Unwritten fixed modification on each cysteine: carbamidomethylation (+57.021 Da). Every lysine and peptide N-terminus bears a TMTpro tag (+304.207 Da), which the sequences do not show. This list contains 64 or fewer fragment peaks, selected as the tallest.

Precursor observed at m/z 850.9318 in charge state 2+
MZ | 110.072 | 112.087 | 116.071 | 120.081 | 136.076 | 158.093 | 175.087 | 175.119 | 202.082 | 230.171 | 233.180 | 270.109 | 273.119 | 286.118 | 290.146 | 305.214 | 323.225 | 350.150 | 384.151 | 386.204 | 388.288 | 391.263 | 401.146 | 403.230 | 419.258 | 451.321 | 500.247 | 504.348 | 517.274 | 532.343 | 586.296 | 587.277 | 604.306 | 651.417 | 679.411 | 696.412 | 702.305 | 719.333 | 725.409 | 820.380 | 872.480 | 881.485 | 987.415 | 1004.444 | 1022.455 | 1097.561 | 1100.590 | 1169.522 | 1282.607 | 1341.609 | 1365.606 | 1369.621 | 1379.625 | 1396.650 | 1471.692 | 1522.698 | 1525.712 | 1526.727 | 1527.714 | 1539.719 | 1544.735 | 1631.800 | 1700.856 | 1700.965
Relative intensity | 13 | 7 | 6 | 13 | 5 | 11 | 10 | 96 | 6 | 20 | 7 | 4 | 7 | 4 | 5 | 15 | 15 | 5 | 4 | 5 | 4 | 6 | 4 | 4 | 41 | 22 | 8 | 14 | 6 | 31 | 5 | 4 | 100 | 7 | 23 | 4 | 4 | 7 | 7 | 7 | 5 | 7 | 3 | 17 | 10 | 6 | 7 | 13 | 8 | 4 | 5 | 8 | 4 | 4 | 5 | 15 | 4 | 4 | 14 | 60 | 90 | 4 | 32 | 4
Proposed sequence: NIFW[Oxidation]TDSNLDR
Estimated confidence: highly likely
Mods: oxidation on W4; Elemental formula: C69[13C]7H114N18[15N]2O24; Calculated monoisotopic mass: 1699.8490 Da; Precursor mass error: +0.0 ppm; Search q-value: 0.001; Protein match: Nidogen-1 (NID1, P14543); Location: 1034-1044; Organism: Homo sapiens; Residues whose order the peaks leave open: none
Peak identities: [(112.087, "immonium R-NH3"), (120.081, "immonium F"), (158.093, "y1-NH3+"), (175.119, "y1+"), (202.082, "int SN"), (273.119, "y2-NH3+"), (290.146, "y2+"), (305.214, "whole tag"), (350.150, "int FW[Oxidation]"), (386.204, "y3-NH3+"), (391.263, "a1+"), (403.230, "y3+"), (419.258, "b1+"), (500.247, "y4-NH3+"), (504.348, "a2+"), (517.274, "y4+"), (532.343, "b2+"), (586.296, "y5-H2O+"), (587.277, "y5-NH3+"), (604.306, "y5+"), (651.417, "a3+"), (679.411, "b3+"), (702.305, "y6-NH3+"), (719.333, "y6+"), (820.380, "y7+"), (881.485, "b4+"), (1004.444, "y8-H2O+"), (1022.455, "y8+"), (1097.561, "b6+"), (1169.522, "y9+"), (1282.607, "y10+"), (1700.856, "precursor+")]

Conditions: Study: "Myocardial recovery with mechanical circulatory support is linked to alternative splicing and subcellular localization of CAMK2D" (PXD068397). The biological source of the sample is Homo sapiens. Digestion: trypsin. Measurements were performed with Q Exactive HF-X as the instrument. Fragment peaks have been charge-reduced to 1+ wherever their charge could be determined.